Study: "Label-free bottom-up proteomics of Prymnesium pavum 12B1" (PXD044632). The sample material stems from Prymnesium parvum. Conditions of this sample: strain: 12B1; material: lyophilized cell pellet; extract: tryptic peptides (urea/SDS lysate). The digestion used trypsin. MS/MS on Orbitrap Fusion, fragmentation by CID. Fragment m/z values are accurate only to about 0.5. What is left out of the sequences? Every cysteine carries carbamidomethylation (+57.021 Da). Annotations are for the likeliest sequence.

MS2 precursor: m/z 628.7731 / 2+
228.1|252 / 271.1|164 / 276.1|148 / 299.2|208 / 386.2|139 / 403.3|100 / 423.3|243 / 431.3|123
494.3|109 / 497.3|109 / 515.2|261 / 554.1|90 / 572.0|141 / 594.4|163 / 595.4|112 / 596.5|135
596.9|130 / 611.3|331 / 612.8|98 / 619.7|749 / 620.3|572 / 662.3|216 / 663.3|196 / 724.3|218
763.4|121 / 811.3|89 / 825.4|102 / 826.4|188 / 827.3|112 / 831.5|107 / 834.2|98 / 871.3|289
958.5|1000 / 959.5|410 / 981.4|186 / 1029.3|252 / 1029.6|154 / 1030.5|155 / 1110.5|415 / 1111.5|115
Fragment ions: {"276.1": "y2", "423.3": "y3", "494.3": "y4", "724.3": "y6", "871.3": "y7", "958.5": "y8", "1029.3": "y9", "572.0": "y10²⁺", "228.1": "b3", "299.2": "b4", "386.2": "b5", "763.4": "b8", "834.2": "b9", "981.4": "b10", "1110.5": "b11", "271.1": "a4", "515.2": "b6-H2O or y9²⁺", "619.7": "precursor-H2O²⁺", "959.5": "y8+i", "1111.5": "b11+i"}
Candidate: GGLASM(ox)DDAFEK
Conf.: 99%
Also possible: none
PTMs: oxidation on M6 | Formula: C52H81N13O21S | Monoisotopic mass: 1255.5391 Da | Precursor mass error: -5.9 ppm | Bonds covered: 9 of 11 | Measured neutral mass: 1255.532 Da | Order not fixed by the main ion series: none